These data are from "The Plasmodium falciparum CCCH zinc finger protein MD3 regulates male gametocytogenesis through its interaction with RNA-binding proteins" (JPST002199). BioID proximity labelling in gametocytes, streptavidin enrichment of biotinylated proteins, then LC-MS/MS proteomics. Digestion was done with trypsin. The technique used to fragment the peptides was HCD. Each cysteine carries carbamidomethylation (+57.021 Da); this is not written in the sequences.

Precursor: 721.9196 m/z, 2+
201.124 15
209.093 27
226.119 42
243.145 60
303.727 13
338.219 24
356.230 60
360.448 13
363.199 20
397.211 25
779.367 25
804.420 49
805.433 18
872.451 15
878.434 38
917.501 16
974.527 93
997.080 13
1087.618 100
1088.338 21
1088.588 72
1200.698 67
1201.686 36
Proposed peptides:
* NKIIGLGGVLDTSR (prob. 90%)
Mods: none | Formula: C62H111N19O20 | Intensity explained: 62% | Cleavages seen: 6 of 13
Ion assignments: y_3 (363.199); y_8 (804.420); y_9 (917.501); y_10 (974.527); y_11 (1087.618); y_12 (1200.698); b_2 (243.145); b_3 (356.230); b_2-NH3 (226.119); b_3-H2O (338.219)